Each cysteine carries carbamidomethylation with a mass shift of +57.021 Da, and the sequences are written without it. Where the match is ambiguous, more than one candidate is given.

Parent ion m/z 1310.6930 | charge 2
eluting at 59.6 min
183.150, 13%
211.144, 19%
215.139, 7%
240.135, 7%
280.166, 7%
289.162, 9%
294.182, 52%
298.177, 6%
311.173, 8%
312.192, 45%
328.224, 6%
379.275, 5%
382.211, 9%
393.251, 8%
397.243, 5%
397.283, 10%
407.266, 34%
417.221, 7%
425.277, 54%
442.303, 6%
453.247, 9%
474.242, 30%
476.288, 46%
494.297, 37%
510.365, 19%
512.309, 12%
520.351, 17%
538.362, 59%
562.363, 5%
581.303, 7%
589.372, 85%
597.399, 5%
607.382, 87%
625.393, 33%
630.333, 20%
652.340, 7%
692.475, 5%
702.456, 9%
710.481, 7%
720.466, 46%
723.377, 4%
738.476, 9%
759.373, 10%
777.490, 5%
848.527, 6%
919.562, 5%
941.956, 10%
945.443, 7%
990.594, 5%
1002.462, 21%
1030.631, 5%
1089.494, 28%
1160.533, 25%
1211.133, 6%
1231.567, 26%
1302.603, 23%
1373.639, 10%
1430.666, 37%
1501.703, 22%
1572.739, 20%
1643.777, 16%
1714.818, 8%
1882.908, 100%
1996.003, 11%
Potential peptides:
- SIPLTLLPAAAAAGAAAASGGEEGVGGAGGR 0.99
PTMs: none
Monoisotopic mass: 2619.3616 Da
Share of listed intensity explained: 77%
Bonds covered: 21 of 30
Taxon: Homo sapiens
Peak labels: 1882.908 y24; 607.382 b6-H2O; 538.362 PLTLL internal; 425.277 IPLT internal; 294.182 PLT-H2O internal; 720.466 b7-H2O; 312.192 PLT internal; 494.297 b5-H2O; 1430.666 y18; 625.393 b6; 474.242 y6; 1089.494 y13; 1231.567 y15; 1160.533 y14; 1302.603 y16; 1501.703 y19; 1002.462 y12; 1572.739 y20; 630.333 y8; 211.144 IP internal; 1643.777 y21; 183.150 IP-CO internal; 512.309 b5; 1996.003 y25; 759.373 y9; 941.956 y24^2; 1373.639 y17; 382.211 PAAAA internal; 453.247 PAAAAA internal; 289.162 y3; 738.476 b7; 311.173 PAAA internal; 393.251 b4-H2O; 1714.818 y22; 710.481 a7; 240.135 PAA internal; 280.166 b3-H2O; 945.443 y11; 215.139 LT internal; 417.221 y5; 328.224 LTL internal; 298.177 b3; 1030.631 b11-H2O; 597.399 a6

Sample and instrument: Sample organism: Homo sapiens. These are HCD spectra.